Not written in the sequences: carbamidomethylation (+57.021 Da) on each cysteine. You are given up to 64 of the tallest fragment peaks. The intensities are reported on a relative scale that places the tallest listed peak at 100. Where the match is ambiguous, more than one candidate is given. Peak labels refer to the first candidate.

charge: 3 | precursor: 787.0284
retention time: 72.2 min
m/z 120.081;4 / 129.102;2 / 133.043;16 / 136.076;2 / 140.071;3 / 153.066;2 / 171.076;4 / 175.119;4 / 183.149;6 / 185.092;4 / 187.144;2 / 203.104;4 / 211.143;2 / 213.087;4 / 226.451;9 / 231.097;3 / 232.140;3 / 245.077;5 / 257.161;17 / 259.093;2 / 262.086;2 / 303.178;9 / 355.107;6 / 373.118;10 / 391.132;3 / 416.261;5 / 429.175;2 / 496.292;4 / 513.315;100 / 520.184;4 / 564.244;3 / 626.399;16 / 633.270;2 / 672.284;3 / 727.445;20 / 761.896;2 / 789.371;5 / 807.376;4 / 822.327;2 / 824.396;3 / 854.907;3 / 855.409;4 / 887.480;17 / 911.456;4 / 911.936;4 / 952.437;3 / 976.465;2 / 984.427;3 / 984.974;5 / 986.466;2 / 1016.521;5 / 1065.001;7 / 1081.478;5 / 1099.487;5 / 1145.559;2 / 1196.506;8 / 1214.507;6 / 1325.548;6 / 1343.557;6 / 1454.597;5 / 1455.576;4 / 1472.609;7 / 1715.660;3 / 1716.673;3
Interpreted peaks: y1 +R 175.119, y2 +G 232.140, y3 +A 303.178, y4 +I 416.261, y5 +P 513.315, y5++ 257.161, y6 +L 626.399, y7 +T 727.445, y8 +C 887.480, y9 +E 1016.521, y10 +E 1145.559, y14++ 854.907, y15++ +L 911.456, y16++ +F 984.974, y17++ +C 1065.001, b2 +ET 231.097, b3 +C 391.132, b6 +FLR 807.376, b8 +YE 1099.487, b9 +D 1214.507, b10 +E 1343.557, b10++ 672.284, b11 +E 1472.609, y5-NH3 496.292, y16-NH3++ 976.465, b2-H2O 213.087, b3-H2O 373.118, b4-H2O 520.184, b5-H2O 633.270, b6-H2O 789.371, b7-H2O 952.437, b8-H2O 1081.478, b9-H2O 1196.506, b10-H2O 1325.548, b11-H2O 1454.597, b11-NH3 1455.576, b13-H2O 1715.660, b13-NH3 1716.673, a2 203.104, int. LP-CO 183.149, int. LP 211.143, int. ED 245.077, int. EE 259.093, int. TC 262.086, int. RYED 564.244, immonium F 120.081, immonium C(cam) 133.043, immonium Y 136.076, y14++ isotope 855.409
First choice: ETCFLRYEDEECTLPIAGR [0.99]
Mods: only the fixed ones
Elemental formula: C100H155N27O35S2
Backbone bonds with an ion: 16 of 18
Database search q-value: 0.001
Protein's organism: Homo sapiens
Precursor neutral mass: 2358.063 Da
Cleavage: one end was not made by the enzyme
Order not shown by the fragments: E1-T2, Y7-E8

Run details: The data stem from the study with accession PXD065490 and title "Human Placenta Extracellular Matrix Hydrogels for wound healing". The sample is from Homo sapiens. Experimental condition: material: decellularized placental extracellular matrix. Digested with trypsin. The mass spectrometer was Orbitrap Exploris 480.